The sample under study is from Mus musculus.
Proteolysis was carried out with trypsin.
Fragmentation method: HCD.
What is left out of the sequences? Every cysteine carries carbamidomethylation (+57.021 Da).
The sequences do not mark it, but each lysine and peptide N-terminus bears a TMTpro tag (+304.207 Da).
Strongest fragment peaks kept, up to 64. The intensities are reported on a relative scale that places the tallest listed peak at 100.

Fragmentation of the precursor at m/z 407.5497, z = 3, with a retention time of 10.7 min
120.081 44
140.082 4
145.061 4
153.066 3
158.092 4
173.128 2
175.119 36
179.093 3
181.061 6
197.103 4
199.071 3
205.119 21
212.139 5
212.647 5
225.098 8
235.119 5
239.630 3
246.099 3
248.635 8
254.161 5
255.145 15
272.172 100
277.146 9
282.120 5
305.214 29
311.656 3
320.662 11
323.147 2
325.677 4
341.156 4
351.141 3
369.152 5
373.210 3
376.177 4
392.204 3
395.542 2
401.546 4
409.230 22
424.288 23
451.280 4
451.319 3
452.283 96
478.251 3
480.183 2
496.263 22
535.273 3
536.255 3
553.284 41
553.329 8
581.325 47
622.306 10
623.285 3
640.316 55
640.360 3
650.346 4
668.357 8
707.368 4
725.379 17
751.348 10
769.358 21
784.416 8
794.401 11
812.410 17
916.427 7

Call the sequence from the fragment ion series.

For precursor m/z 407.5497 and charge 3+: neutral mass 1219.627 Da.

Take water plus a proton (19.018) as the start and read the y series from the C-terminus:
y1 175.119: +156.101 = R
y2 272.172: +97.053 = P
y3 409.230: +137.058 = H
y4 496.263: +87.033 = S
y5 553.284: +57.021 = G
y6 640.316: +87.032 = S
y7 769.358: +129.042 = E
Remaining mass between the last y ion and MH+: 451.28 = F with the terminal +304.21

b series, read from the N-terminus, starting from a proton (1.007):
b1 452.283: +451.276 = F with the terminal +304.21
b2 581.325: +129.042 = E
b3 668.357: +87.032 = S
b4 725.379: +57.022 = G
b5 812.410: +87.031 = S
Going from the last b ion to the whole peptide (MH+ minus water): 390.21 = an open gap

So the match is FESGSHPR, and its mass works out to 1219.627 Da.

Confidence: very strong, 99%
Fragment matches: 120.081 -> immonium F | 145.061 -> SG internal | 158.092 -> y1-NH3 | 175.119 -> y1 | 197.103 -> SH-CO internal | 205.119 -> y3++ | 225.098 -> SH internal | 235.119 -> HP internal | 239.630 -> y4-H2O++ | 248.635 -> y4++ | 254.161 -> y2-H2O | 255.145 -> y2-NH3 | 272.172 -> y2 | 277.146 -> y5++ | 282.120 -> GSH internal | 305.214 -> tag ion | 311.656 -> y6-H2O++ | 320.662 -> y6++ | 369.152 -> SGSH internal | 376.177 -> y7-H2O++ | 392.204 -> y3-NH3 | 401.546 -> parent-H2O+++ | 409.230 -> y3 | 424.288 -> a1 | 452.283 -> b1 | 478.251 -> y4-H2O | 496.263 -> y4 | 535.273 -> y5-H2O | 536.255 -> y5-NH3 | 553.284 -> y5 | 553.329 -> a2 | 581.325 -> b2 | 622.306 -> y6-H2O | 623.285 -> y6-NH3 | 640.316 -> y6 | 640.360 -> a3 | 650.346 -> b3-H2O | 668.357 -> b3 | 707.368 -> b4-H2O | 725.379 -> b4 | 751.348 -> y7-H2O | 769.358 -> y7 | 784.416 -> a5 | 794.401 -> b5-H2O | 812.410 -> b5